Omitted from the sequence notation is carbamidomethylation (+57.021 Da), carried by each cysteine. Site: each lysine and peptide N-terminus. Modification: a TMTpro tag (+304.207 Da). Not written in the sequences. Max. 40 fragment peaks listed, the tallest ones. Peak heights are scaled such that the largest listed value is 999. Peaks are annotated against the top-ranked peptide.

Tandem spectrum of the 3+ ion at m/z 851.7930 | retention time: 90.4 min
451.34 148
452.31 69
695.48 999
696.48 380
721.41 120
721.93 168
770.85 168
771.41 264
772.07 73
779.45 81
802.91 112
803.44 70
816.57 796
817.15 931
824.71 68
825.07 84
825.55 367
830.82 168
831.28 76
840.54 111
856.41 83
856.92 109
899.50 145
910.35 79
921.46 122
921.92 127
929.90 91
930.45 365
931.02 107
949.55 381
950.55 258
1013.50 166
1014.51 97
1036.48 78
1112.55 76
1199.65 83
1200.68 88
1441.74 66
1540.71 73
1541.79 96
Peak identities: 451.34 is y1 | 452.31 is b1 | 695.48 is y3 | 696.48 is y3 iso1 | 721.41 is b10^2 | 771.41 is b11^2 | 779.45 is b4 | 802.91 is y11^2 | 825.55 is y4-NH3 | 856.92 is b13^2 | 899.50 is y5 | 930.45 is b14^2 | 949.55 is b6 | 950.55 is b6 iso1 | 1013.50 is y6 | 1014.51 is y6 iso1 | 1036.48 is b7 | 1112.55 is y7 | 1199.65 is b8 | 1441.74 is b10 | 1540.71 is b11
Suggested sequence: FLVDAVSYNQVNGM[Oxidation]PFK
P(correct): 0.99
Modifications: oxidation on M14
Theoretical neutral mass: 2552.3594 Da
Matched intensity: 56%
Bonds covered: 11 of 16
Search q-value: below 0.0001
From protein: 2-oxoglutarate oxidoreductase, alpha subunit (KY5_4744c, A0A291QDR7)
Residues: 612-628
Neutral mass: 2552.357 Da
Order not fixed by the main ion series: L2-D4, A5-V6, N9-Q10, P15-F16

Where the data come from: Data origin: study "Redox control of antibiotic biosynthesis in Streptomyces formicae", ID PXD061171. Biological source: Streptomyces formicae. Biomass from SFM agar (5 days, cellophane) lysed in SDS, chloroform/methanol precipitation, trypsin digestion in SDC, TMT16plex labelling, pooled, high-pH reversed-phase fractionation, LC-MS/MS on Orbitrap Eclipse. Sample details: material: whole-cell biomass; medium: SFM agar; time: 5 days growth. Peptides were produced with trypsin as the protease. Fragmentation: CID; instrument: Orbitrap Eclipse. Low-resolution MS/MS; allow 0.5 m/z on fragment masses.